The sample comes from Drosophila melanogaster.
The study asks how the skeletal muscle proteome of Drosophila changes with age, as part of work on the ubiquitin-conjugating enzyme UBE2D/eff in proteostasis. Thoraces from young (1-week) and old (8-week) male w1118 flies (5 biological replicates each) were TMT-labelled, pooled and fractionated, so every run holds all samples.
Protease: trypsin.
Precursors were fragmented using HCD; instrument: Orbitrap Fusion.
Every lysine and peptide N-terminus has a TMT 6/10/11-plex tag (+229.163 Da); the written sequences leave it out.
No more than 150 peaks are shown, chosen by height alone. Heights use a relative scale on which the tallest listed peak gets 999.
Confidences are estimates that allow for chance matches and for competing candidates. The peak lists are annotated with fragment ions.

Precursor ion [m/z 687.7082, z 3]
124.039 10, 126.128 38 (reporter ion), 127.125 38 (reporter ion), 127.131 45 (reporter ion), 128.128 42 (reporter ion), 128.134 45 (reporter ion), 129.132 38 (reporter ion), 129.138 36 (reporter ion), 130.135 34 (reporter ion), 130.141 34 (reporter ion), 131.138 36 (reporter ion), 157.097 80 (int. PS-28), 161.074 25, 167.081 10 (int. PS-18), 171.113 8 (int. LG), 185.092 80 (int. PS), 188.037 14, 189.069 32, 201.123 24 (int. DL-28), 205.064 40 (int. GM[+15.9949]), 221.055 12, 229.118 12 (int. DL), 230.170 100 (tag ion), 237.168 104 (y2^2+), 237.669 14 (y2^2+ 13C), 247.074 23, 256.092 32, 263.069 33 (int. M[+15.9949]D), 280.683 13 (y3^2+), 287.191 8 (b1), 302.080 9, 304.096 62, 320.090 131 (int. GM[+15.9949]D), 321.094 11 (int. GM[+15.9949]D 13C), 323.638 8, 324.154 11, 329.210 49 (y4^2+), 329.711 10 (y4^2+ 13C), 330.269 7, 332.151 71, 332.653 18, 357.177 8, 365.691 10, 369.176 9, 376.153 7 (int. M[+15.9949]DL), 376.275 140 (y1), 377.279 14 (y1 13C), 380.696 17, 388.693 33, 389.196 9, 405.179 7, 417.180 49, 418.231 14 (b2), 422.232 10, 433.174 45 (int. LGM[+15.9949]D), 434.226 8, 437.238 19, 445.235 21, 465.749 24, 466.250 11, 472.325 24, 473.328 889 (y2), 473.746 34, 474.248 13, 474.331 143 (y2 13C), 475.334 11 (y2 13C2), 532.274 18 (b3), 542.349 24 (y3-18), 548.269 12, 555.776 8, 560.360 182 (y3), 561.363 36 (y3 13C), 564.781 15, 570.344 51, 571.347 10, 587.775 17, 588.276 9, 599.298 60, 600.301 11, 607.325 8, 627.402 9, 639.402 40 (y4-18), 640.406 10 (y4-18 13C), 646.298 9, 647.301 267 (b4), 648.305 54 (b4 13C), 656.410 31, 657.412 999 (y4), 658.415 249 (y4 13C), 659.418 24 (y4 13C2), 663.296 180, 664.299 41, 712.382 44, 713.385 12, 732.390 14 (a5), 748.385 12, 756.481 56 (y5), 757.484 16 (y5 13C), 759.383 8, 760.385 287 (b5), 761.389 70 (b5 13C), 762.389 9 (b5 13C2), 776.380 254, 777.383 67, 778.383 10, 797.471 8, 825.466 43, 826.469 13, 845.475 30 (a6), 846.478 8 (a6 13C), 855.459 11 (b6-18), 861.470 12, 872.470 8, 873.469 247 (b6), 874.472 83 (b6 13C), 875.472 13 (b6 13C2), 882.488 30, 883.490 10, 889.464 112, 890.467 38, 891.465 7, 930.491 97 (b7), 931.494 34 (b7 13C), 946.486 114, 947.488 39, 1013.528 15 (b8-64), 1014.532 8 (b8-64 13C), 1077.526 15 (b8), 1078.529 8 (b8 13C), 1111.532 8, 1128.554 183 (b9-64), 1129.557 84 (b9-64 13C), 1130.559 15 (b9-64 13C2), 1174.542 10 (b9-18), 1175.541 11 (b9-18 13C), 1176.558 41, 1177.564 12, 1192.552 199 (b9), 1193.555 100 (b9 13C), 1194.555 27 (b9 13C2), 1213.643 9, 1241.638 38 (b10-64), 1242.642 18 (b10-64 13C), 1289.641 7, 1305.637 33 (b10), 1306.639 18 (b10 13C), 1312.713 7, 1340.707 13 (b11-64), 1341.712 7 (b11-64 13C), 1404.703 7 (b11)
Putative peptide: GMNDLLGM[+15.9949]DLVPSPK (strong)
Elemental formula: C84[13C]8H155N19[15N]2O27S2; Error: -1.2 ppm; Share of listed intensity explained: 75%; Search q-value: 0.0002; Organism: Drosophila melanogaster